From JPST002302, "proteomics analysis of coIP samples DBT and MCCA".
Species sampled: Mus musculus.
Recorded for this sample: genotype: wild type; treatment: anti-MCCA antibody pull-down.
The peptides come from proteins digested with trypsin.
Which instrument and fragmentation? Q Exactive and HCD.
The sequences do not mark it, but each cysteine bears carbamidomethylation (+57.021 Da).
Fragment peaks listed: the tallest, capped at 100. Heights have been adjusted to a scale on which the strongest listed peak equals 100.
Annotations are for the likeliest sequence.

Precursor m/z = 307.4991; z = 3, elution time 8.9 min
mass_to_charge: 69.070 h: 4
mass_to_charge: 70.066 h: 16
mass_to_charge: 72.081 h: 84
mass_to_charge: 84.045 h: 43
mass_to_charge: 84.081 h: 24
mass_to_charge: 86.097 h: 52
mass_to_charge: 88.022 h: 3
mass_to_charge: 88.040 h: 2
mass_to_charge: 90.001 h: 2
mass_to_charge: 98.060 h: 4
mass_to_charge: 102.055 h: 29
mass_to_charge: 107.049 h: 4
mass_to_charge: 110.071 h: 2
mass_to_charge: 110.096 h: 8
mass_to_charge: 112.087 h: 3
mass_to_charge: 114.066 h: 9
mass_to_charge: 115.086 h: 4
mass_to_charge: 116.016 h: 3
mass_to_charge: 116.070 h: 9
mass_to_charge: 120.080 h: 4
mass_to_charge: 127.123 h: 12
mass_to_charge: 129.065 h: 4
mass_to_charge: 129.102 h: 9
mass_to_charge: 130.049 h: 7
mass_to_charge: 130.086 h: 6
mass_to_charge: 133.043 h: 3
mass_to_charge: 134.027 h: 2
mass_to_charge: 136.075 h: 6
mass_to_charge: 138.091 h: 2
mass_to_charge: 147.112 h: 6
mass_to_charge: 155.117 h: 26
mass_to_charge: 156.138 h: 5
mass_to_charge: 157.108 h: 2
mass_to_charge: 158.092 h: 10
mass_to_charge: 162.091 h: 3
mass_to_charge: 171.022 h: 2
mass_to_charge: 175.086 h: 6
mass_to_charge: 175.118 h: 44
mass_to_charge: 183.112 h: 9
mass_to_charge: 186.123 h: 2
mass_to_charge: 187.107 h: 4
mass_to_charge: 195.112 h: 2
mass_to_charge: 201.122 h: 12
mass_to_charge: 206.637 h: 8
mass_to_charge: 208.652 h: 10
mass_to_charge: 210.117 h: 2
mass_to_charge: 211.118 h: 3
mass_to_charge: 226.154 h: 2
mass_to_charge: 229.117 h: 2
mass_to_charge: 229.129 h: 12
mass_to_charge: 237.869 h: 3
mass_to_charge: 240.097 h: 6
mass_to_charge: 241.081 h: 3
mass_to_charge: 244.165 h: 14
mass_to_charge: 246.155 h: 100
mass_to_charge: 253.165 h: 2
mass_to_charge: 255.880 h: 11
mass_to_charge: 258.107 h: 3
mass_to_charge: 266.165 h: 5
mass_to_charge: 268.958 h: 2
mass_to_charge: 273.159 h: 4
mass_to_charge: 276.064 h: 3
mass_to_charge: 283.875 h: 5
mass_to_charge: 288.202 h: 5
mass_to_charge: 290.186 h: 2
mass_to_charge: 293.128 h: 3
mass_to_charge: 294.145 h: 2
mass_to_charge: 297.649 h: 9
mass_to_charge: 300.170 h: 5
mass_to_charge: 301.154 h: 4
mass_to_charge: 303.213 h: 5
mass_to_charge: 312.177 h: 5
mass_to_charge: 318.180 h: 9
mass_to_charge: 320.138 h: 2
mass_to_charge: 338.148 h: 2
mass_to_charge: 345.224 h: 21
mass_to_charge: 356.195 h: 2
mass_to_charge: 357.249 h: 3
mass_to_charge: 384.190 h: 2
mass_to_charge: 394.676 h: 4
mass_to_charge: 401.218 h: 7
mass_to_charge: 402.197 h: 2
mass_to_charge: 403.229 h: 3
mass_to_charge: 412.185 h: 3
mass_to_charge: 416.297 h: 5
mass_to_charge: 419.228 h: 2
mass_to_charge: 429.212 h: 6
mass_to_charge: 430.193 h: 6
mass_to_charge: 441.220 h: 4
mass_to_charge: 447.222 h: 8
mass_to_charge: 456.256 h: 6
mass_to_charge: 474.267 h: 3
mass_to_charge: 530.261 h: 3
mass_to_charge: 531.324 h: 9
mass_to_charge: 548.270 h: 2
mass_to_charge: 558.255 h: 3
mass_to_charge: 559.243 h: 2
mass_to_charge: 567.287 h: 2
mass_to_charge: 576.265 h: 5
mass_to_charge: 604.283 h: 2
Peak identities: 175.118 (y1 +R), 345.224 (y3 +AV), 474.267 (y4 +E), 229.117 (b2 +EV), 447.222 (b4 +FA), 576.265 (b5 +E), 157.108 (y1-H2O), 158.092 (y1-NH3), 456.256 (y4-H2O), 429.212 (b4-H2O), 558.255 (b5-H2O), 102.055 (a1), 201.122 (a2), 419.228 (a4), 548.270 (a5), 318.180 (int VFA), 72.081 (immonium V), 84.045 (immonium E-H2O), 112.087 (immonium R-NH3), 120.080 (immonium F)
ID: EVFAEAVR 65%; EVFAEVAR 30%
Precursor neutral mass: 919.475 Da